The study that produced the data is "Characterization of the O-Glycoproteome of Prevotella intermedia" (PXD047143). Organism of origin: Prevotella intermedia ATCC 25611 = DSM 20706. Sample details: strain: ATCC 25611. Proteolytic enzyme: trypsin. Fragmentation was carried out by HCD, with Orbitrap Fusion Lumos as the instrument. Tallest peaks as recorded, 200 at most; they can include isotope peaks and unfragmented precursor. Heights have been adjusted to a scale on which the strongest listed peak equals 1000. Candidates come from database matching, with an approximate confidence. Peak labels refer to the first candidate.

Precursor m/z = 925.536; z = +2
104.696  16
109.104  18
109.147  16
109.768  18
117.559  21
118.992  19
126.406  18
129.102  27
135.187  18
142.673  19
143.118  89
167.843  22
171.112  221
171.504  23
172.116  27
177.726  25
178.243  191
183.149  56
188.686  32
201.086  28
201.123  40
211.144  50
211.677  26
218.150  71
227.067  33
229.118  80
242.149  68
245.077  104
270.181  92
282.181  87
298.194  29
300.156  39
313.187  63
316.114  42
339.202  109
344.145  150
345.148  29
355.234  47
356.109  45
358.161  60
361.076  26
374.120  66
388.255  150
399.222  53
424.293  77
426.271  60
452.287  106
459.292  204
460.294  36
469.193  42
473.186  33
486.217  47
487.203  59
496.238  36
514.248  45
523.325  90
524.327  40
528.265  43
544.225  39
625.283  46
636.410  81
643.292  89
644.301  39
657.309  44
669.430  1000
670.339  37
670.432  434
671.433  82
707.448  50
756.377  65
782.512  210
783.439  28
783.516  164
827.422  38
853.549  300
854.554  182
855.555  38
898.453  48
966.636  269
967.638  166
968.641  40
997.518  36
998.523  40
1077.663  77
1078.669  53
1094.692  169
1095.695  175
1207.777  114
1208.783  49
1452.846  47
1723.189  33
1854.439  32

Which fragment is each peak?
218.150 -> y2+ | 388.255 -> y4+ | 459.292 -> y5+ | 669.430 -> y7+ | 782.512 -> y8+ | 853.549 -> y9+ | 966.636 -> y10+ | 1094.692 -> y11+ | 1207.777 -> y12+ | 171.112 -> b2+ | 270.181 -> b3+ | 399.222 -> b4+ | 514.248 -> b5+ | 643.292 -> b6+ | 756.377 -> b7+ | 997.518 -> b9+ | 129.102 -> y1-H2O+ | 201.123 -> y2-NH3+ | 1077.663 -> y11-NH3+ | 496.238 -> b5-H2O+ | 625.283 -> b6-H2O+ | 143.118 -> a2+ | 183.149 -> int IP-CO | 211.144 -> int IP | 227.067 -> int ED-H2O | 229.118 -> int VE | 242.149 -> int LQ | 245.077 -> int ED | 282.181 -> int AIP | 313.187 -> int QLA | 339.202 -> int PIAG | 344.145 -> int VED | 355.234 -> int LQL | 356.109 -> int EDE-H2O | 358.161 -> int DEL | 374.120 -> int EDE | 426.271 -> int LQLA | 452.287 -> int PIAGL | 473.186 -> int VEDE | 486.217 -> int DELQ | 487.203 -> int EDEL | 523.325 -> int PIAGLA | 172.116 -> b2+ 13C | 345.148 -> int VED 13C | 460.294 -> y5+ 13C | 524.327 -> int PIAGLA 13C | 644.301 -> b6+ 13C | 670.432 -> y7+ 13C | 671.433 -> y7+ 13C2 | 783.516 -> y8+ 13C | 854.554 -> y9+ 13C | 855.555 -> y9+ 13C2 | 967.638 -> y10+ 13C | 968.641 -> y10+ 13C2 | 998.523 -> b9+ 13C | 1078.669 -> y11-NH3+ 13C | 1095.695 -> y11+ 13C | 1208.783 -> y12+ 13C

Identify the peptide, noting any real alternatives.
AVVEDELQLAIPIAGLAK
Probability: 99%

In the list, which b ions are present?
b2, b3, b4, b5, b6, b7 and b9.

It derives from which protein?
UvrABC system protein C (uvrC, A0A2D3LIG3), residues 484 to 501.

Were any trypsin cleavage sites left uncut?
No missed sites.